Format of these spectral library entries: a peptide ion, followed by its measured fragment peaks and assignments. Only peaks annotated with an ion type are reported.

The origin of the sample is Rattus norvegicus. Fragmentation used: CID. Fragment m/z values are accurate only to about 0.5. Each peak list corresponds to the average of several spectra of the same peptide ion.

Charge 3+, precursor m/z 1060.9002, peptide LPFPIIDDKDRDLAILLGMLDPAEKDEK
796.50 14 b7+ or b14-H2O++
798.40 10 y7-H2O+
805.70 8 b14++
816.40 100 y7+
817.40 33 y7+ isotope
862.20 14 b15++
911.40 9 b8+
918.70 18 b16++
931.40 15 y8+
932.40 7 y8+ isotope
942.10 28 y25+++
975.30 31 b17++
1005.20 10 y18-H2O++
1014.30 17 y18++
1044.50 14 y9+
1045.50 8 y9+ isotope
1069.30 9 b19++
1125.60 18 b20++
1135.80 12 y20++
1154.60 7 b10+
1183.30 71 b21++
1193.30 15 y21++
1232.50 35 y11+
1233.60 20 y11+ isotope
1332.00 10 b24++
1345.50 12 y12+
1346.60 8 y12+ isotope
1412.50 17 y25++
1453.50 42 b26++
1486.00 7 y26++
Certainty: 99%

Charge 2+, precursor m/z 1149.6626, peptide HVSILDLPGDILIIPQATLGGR
550.40 3 b5+
647.30 6 b6-H2O+
665.40 13 b6+
666.40 4 b6+ isotope
750.40 5 a7+
760.40 11 b7-H2O+
761.40 4 b7-H2O+ isotope
778.40 29 b7+
779.50 10 b7+ isotope
799.40 100 y8+
800.40 39 y8+ isotope
912.50 50 y9+
913.50 17 y9+ isotope
1025.60 14 y10+
1026.60 6 y10+ isotope
1047.40 16 b10+
1048.60 6 b10+ isotope
1138.60 13 y11+
1139.60 5 y11+ isotope
1251.70 22 y12+
1252.70 15 y12+ isotope
1273.70 10 b12+
1274.70 8 b12+ isotope
1366.70 4 y13+
1386.70 36 b13+
1387.80 23 b13+ isotope
1423.90 4 y14+
1481.70 5 b14-H2O+
1499.80 70 b14+
1500.80 45 b14+ isotope
1520.80 80 y15+
1521.90 59 y15+ isotope
1633.90 24 y16+
1634.90 17 y16+ isotope
1748.90 10 y17+
1749.90 6 y17+ isotope
1861.90 4 y18+
1863.10 4 y18+ isotope
Certainty: 99%